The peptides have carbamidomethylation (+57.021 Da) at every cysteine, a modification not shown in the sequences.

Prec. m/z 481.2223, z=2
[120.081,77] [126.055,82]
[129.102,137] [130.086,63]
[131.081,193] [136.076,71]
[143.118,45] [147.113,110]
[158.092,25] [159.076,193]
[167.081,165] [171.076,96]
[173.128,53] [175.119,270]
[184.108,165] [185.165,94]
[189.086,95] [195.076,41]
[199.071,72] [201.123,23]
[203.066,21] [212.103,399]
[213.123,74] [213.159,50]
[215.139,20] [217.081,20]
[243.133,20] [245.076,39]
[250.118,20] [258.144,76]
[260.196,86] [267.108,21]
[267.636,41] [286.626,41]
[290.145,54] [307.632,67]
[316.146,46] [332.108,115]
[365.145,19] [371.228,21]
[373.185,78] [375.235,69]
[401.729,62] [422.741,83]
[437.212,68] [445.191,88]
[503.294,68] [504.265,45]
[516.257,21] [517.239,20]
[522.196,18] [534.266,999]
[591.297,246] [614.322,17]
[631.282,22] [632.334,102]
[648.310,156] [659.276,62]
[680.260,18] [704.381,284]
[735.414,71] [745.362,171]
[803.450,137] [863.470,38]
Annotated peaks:
- 175.119: y1
- 290.145: y2
- 437.212: y3
- 534.266: y4
- 267.636: y4^2
- 648.310: y5
- 745.362: y6
- 373.185: y6^2
- 217.081: b2
- 158.092: y1-17
- 516.257: y4-18
- 517.239: y4-17
- 631.282: y5-17
- 316.146: y5-17^2
- 199.071: b2-18
- 189.086: a2
- 120.081: imm F
Peptide call: ESPNPFDR
Probability: 0.99
PTMs: none
Calculated mass: 960.4301 Da
Precursor mass error: -0.1 ppm
Backbone bonds with an ion: 6 of 7
From protein: Calnexin homolog (CNE1, P27825)
Probably mixed in: SAVLSDEIK, charge 2, m/z 481.26; its peaks: y1 147.113, b2 159.076, b3 258.144, y2 260.196, b4 371.228, y4 504.265, y5 591.297, y6 704.381, y7 803.450

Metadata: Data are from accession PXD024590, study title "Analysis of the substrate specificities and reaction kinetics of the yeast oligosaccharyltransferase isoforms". organism=Saccharomyces cerevisiae. Conditions of this sample: strain: BY4742 derivative; material: purified oligosaccharyltransferase complex; genotype: OST3 complex only (ost6 deletion, OST3 overexpression, OST4-1D4 tag); extract: tryptic peptides, EndoH deglycosylated. Cleavage enzyme: trypsin. Fragment spectra were generated by HCD and measured on Q Exactive.